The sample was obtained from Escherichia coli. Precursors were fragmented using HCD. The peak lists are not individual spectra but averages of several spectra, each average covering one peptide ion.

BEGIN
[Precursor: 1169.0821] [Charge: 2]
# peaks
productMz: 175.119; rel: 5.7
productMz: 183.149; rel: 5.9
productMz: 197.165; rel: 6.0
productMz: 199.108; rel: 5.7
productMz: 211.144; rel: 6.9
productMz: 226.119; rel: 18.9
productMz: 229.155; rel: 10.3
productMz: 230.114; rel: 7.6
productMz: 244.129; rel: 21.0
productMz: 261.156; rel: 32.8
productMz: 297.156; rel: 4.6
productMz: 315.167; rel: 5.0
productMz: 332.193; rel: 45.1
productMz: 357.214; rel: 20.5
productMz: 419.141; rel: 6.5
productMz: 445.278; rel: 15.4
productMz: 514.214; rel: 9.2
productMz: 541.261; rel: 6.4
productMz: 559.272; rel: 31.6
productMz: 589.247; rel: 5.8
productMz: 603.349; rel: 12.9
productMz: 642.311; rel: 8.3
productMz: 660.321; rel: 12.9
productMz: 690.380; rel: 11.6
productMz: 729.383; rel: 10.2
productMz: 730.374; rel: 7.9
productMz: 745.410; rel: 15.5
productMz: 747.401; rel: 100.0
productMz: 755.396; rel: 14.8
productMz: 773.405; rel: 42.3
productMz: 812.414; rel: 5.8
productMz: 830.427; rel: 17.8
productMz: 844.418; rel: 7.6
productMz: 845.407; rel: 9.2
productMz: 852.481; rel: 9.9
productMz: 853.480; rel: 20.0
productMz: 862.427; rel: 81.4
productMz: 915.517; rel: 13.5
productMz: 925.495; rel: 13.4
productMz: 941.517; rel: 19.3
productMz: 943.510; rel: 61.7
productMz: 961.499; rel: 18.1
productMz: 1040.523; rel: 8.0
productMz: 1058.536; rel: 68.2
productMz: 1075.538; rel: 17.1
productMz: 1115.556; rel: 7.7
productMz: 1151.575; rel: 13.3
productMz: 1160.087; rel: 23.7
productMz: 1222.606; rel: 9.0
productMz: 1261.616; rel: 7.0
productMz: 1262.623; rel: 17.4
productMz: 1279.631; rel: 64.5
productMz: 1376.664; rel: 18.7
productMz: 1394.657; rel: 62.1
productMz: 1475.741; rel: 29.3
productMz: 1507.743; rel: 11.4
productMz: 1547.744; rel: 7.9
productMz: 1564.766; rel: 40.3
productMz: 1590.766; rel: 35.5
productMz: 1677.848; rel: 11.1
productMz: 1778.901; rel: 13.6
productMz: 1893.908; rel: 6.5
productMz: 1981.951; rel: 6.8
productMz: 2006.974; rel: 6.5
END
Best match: KIDSDTLGLN[Deamidated]GFNVN[Deamidated]GSGTIANK
Match confidence: 99%
Chemical formula: C99H161N27O38
Calculated mass: 2336.1496 Da
Explained intensity: 86%
Backbone bonds with an ion: 18 of 22
Order not shown by the fragments: K1-D3, G18-T19, N22-K23
Marked peaks: 747.401 = y(8), 862.427 = y(9), 1058.536 = b(10), 1279.631 = y(13), 1394.657 = y(14), 943.510 = b(9), 332.193 = y(3), 773.405 = b(7), 1564.766 = y(16), 1590.766 = b(15), 261.156 = y(2), 559.272 = b(5), 1475.741 = b(14), 1160.087 = precursor-H2O++, 244.129 = y(2)-NH3, 357.214 = b(3), 1376.664 = b(13), 961.499 = y(10), 830.427 = b(8), 1262.623 = b(12), 1075.538 = y(11), 745.410 = a(7), 445.278 = y(4), 755.396 = b(7)-H2O, 1778.901 = y(18), 915.517 = a(9), 925.495 = b(9)-H2O, 603.349 = y(6), 660.321 = b(6), 690.380 = y(7), 1507.743 = y(15), 1677.848 = y(17), 845.407 = y(9)-NH3, 1222.606 = y(12), 642.311 = b(6)-H2O, 1040.523 = b(10)-H2O, 730.374 = y(8)-NH3, 1547.744 = y(16)-NH3, 1115.556 = b(11), 844.418 = y(9)-H2O, 1261.616 = y(13)-H2O, 1893.908 = y(19), 419.141 = int DSDT, 541.261 = b(5)-H2O, 812.414 = b(8)-H2O, 315.167 = y(3)-NH3